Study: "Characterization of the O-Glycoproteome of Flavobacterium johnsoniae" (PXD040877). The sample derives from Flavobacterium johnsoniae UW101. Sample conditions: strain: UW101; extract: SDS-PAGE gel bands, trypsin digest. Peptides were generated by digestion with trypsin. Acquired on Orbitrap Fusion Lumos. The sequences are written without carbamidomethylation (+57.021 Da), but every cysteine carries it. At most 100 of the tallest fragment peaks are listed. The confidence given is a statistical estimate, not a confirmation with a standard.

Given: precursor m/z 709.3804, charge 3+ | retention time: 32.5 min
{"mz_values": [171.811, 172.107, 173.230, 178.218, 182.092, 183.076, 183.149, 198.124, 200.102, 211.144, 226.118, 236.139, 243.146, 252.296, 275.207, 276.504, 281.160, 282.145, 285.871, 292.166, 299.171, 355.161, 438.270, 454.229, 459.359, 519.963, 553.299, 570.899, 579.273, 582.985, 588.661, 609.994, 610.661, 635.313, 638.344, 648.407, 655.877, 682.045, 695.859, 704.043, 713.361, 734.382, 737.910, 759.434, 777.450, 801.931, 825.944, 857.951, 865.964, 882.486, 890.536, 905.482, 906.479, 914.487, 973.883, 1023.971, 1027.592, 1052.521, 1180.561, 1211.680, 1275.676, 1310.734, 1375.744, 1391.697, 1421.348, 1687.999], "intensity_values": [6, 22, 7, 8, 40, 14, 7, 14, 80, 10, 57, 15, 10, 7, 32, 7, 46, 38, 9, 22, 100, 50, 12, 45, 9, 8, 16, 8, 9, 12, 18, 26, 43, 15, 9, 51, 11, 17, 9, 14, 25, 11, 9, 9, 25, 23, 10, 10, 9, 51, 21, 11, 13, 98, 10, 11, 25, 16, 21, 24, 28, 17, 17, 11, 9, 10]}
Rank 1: QAVPQEVVTM[Oxidation]HIEPLYKK [0.99]
Modifications: oxidation on M10
Calculated mass: 2125.1242 Da
Error: -2.3 ppm
From protein: PAS/PAC sensor protein (Fjoh_2525, A5FGW8)
Protein positions: 123-140
Taxon: Flavobacterium johnsoniae
Precursor neutral mass: 2125.119 Da
Peak annotations:
- 172.11: a2
- 182.09: b2-H2O
- 183.08: b2-NH3
- 183.15: int. PL-CO
- 198.12: int. PQ-CO
- 200.10: b2
- 211.14: int. PL
- 226.12: int. PQ
- 275.21: y2
- 281.16: b3-H2O
- 282.15: b3-NH3
- 292.17: int. YK
- 299.17: b3
- 355.16: int. PQE
- 438.27: y3
- 454.23: int. VPQE
- 553.30: int. PQEVV
- 609.99: y15+++
- 635.31: b6-H2O
- 638.34: y10++
- 648.41: y5
- 734.38: b7-H2O
- 759.43: y6-H2O
- 777.45: y6
- 801.93: y13++
- 865.96: y14++
- 882.49: y15-CH4SO++
- 890.54: y7
- 905.48: y15-H2O++
- 914.49: y15++
- 1027.59: y8
- 1211.68: y10-CH4SO
- 1275.68: y10